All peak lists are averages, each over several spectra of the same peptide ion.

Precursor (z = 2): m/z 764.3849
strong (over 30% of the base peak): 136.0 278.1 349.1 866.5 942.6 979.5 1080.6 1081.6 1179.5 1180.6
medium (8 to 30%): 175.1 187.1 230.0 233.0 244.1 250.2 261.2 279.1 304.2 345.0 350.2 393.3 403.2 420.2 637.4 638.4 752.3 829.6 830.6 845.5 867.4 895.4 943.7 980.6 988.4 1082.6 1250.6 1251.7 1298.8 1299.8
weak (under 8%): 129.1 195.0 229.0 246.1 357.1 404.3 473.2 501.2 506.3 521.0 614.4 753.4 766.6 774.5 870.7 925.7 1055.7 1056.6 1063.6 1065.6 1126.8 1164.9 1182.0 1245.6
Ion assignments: 175.1 (y1), 229.0 (y2-NH3), 246.1 (y2), 250.2 (a2), 261.2 (b2-NH3), 278.1 (b2), 349.1 (b3), 350.2 (b3 13C), 393.3 (y3), 420.2 (a4), 506.3 (y4), 637.4 (y5), 638.4 (y5 13C), 752.3 (y6), 753.4 (y6 13C), 866.5 (y7), 867.4 (y7 13C), 979.5 (y8), 980.6 (y8 13C), 1063.6 (y9-NH3), 1080.6 (y9), 1179.5 (y10), 1250.6 (y11), 1251.7 (y11 13C)
Putative peptide: YNAVTLNDMLFAR
Posterior probability: 99%
Chemical formula: C68H106N18O20S
Species: Escherichia coli
Residues whose order the peaks leave open: Y1-N2

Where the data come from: Sampled organism(s): Escherichia coli. Peptide fragmentation: HCD. The fragment scans are low resolution (about ±0.5 m/z).